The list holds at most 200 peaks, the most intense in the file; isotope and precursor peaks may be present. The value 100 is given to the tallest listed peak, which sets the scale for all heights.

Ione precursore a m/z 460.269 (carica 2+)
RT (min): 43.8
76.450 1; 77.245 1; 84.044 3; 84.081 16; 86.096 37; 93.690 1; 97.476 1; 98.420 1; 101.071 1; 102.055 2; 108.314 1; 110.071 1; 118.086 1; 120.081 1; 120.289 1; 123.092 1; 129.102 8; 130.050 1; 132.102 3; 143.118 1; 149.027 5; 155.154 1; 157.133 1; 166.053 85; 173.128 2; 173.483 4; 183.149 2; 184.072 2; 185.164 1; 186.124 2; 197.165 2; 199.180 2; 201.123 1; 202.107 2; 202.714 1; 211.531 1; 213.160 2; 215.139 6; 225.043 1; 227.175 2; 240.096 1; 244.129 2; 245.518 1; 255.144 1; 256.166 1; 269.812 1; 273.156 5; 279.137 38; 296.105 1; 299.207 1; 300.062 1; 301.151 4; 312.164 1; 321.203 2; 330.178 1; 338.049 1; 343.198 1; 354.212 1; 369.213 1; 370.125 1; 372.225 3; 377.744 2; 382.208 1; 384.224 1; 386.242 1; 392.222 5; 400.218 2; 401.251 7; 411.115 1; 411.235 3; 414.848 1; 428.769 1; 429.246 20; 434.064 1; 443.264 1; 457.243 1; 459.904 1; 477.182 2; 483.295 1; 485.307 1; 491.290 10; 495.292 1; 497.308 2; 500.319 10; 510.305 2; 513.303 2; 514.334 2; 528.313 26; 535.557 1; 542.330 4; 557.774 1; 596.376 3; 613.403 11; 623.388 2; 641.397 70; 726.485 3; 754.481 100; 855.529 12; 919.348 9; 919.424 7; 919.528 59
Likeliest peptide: KGSGVVIIM[+15.9949]
Conf.: 0.99
Also possible: -
Molecular formula: C40H74N10O12S
Calculated monoisotopic mass: 918.5208 Da
Explained intensity: 82%
From protein: Peroxisomal multifunctional enzyme type 2 (HSD17B4, P51659)
Location: 435-443
Protein's organism: Homo sapiens
Precursor neutral mass: 918.523 Da
Order not shown by the fragments: K1-G2
Assignments:
84.08  immonium K-NH3
86.10  immonium L/I
102.06  y1-CH4SO
166.05  y1
185.16  internal VI-CO
186.12  b2
199.18  internal II-CO
213.16  internal VI
215.14  y2-CH4SO
227.18  internal II
244.13  internal SGV
255.14  b3-H2O
256.17  internal GVV
273.16  b3
279.14  y2
301.15  internal GSGV
312.16  b4-H2O
321.20  b7++
330.18  b4
343.20  internal SGVV
377.74  b8++
392.22  y3
401.25  a5
411.24  b5-H2O
429.25  b5
491.29  y4
500.32  a6
510.31  b6-H2O
528.31  b6
613.40  a7
623.39  b7-H2O
641.40  b7
726.49  a8
754.48  b8
919.53  prec

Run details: The origin of the sample is Homo sapiens. The sample: run type: fraction series; strain: SK-N-MC expressing HLA-A*02:01; material: cells; health: Ewing sarcoma; treatment: untreated; extract: HLA class I peptides (bb7.2 immunoprecipitation); fraction: 2. The peptides were measured without protease digestion. Recorded on Orbitrap Fusion.